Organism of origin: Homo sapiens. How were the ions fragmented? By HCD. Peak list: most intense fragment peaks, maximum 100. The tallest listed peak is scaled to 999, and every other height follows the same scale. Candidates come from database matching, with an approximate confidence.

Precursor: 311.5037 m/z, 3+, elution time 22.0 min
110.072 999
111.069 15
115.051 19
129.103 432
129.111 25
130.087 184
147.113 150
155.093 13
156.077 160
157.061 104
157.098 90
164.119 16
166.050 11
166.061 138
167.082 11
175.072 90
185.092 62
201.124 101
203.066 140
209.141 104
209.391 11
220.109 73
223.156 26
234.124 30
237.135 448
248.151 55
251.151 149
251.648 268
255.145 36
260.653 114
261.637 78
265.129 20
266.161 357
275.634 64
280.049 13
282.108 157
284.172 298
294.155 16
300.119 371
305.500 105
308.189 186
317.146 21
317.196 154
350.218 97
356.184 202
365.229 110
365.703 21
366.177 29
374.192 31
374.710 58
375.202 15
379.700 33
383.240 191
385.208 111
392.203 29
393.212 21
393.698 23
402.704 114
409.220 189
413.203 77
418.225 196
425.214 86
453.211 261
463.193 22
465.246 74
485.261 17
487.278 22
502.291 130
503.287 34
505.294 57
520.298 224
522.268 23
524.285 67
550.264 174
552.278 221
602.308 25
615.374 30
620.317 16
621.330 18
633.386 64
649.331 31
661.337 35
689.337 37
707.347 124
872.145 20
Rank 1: PSDIHVHK
Assignment confidence: 99%
PTMs: none | Molecular formula: C41H65N13O12 | Calculated mass: 931.4876 Da | Error: +1.8 ppm | Organism: Homo sapiens | Precursor neutral mass: 931.489 Da | Residues whose order the peaks leave open: none
Fragment annotation: 110.072 immonium H, 237.135 HV internal, 129.103 y1-H2O, 300.119 b3, 266.161 y2-H2O, 284.172 y2, 453.211 SDIH internal, 520.298 y4, 418.225 y7++, 383.240 y3, 409.220 y7-H2O++, 130.087 y1-NH3, 550.264 b5, 282.108 b3-H2O, 317.196 y5++, 147.113 y1, 251.151 IH internal, 203.066 SD internal, 502.291 y4-H2O, 260.653 y4++, 385.208 a4, 365.229 y3-H2O, 305.500 p-H2O+++, 209.141 HV-CO internal, 350.218 IHV internal, 175.072 SD-CO internal, 157.098 a2, 413.203 b4, 465.246 DIHV internal, 275.634 b5++, 633.386 y5, 185.092 b2, 374.710 y6++, 374.192 HVH internal, 649.331 b6, 366.177 DIH internal, 223.156 IH-CO internal, 393.698 b7++, 522.268 a5, 487.278 IHVH internal, 365.703 y6-H2O++, 167.082 b2-H2O